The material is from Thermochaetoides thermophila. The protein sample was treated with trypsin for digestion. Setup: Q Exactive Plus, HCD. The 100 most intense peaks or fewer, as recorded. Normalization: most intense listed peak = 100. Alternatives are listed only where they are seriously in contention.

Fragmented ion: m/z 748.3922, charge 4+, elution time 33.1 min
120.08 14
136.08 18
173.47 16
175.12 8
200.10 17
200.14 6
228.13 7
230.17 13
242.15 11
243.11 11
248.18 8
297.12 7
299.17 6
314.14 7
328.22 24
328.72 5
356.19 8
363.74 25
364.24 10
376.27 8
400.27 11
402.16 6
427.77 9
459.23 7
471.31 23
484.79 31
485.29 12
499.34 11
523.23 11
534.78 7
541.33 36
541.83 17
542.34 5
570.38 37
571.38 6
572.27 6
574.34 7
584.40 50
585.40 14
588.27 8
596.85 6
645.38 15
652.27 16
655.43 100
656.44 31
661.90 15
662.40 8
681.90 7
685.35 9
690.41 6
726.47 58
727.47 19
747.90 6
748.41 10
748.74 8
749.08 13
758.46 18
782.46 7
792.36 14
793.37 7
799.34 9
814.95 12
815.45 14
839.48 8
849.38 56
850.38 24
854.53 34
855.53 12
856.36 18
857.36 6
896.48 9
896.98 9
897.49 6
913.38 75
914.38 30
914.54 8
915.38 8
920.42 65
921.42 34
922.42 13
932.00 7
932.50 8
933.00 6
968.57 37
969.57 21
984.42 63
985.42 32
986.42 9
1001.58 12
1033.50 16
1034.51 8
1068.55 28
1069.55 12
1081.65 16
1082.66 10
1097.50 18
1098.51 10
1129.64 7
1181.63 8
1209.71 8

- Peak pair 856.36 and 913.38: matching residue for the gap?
  Delta = 57.02; match: glycine (G) (residue mass 57.02).

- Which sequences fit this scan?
  [+229.1629]-AVALAAQNIQLGLSDAQIAGGFENM[+15.9949]SR
How sure: 0.99
Other candidates: none in contention

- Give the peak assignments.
  120.08: Imm-F, 175.12: y1, 200.10: int(AQ), 200.14: int(NI-CO), 228.13: int(NI), 230.17: tag ion, 242.15: int(IQ), 243.11: int(QN), 299.17: int(QLG), 314.14: int(AQN), 356.19: int(QNI), 400.27: b2, 402.16: int(SDAQ), 459.23: y4-CH4SO, 471.31: b3, 523.23: y4, 584.40: b4, 585.40: b4 iso1, 588.27: y5-CH4SO, 652.27: y5, 655.43: b5, 656.44: b5 iso1, 726.47: b6, 727.47: b6 iso1, 792.36: y7-CH4SO, 793.37: y7-CH4SO iso1, 799.34: y6, 849.38: y8-CH4SO, 850.38: y8-CH4SO iso1, 854.53: b7, 855.53: b7 iso1, 856.36: y7, 857.36: y7 iso1, 913.38: y8, 914.38: y8 iso1, 915.38: y8 iso2, 920.42: y9-CH4SO, 921.42: y9-CH4SO iso1, 922.42: y9-CH4SO iso2, 968.57: b8, 969.57: b8 iso1, 984.42: y9, 985.42: y9 iso1, 986.42: y9 iso2, 1033.50: y10-CH4SO, 1034.51: y10-CH4SO iso1, 1081.65: b9, 1082.66: b9 iso1, 1097.50: y10, 1098.51: y10 iso1, 1209.71: b10